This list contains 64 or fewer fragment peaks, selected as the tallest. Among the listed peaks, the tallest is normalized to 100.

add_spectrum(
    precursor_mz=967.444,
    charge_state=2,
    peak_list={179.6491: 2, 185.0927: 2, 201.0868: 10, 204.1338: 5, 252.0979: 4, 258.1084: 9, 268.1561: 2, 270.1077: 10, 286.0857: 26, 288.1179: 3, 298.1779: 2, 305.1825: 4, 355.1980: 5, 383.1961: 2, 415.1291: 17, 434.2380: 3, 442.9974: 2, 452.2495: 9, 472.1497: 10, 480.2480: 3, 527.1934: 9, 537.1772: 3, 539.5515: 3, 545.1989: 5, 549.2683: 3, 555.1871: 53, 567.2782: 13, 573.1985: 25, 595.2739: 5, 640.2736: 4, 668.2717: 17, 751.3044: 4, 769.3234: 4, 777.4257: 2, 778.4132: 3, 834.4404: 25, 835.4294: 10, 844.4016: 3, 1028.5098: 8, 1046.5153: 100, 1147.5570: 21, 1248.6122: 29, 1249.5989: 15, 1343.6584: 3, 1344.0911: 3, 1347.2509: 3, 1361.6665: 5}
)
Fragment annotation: y2 +GK (204.13), y3 +T (305.18), y4 +F (452.25), y5 +D (567.28), y8 +GPI (834.44), y10 +PD (1046.52), y11 +T (1147.56), y12 +T (1248.61), b3 +C[+39.9949]AA (286.09), b4 +E (415.13), b5 +G (472.15), b6 +T (573.20), y4-H2O (434.24), y5-H2O (549.27), y10-H2O (1028.51), b6-H2O (555.19), b7-H2O (668.27), b8-H2O (769.32), a6 (545.20), AE internal (201.09), AEG internal (258.11), PDG internal (270.11), EGT internal (288.12), DGPI internal (383.20), PDGPI internal (480.25), PDGPID internal (595.27)
Peptide call: C[+39.9949]AAEGTITTPDGPIDFTGK [70%]
Measured neutral mass: 1932.873 Da

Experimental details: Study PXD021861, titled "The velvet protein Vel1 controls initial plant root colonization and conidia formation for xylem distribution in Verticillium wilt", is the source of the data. Origin (species): Verticillium dahliae JR2. The sample: strain: JR2; material: mycelium; medium: potato dextrose medium; time: 72 h growth; extract: GFP-Trap affinity pull-down. The protein sample was treated with trypsin for digestion. Acquisition instrument: Q Exactive HF. Fragments with a clear isotope pattern were recalculated as singly charged ions.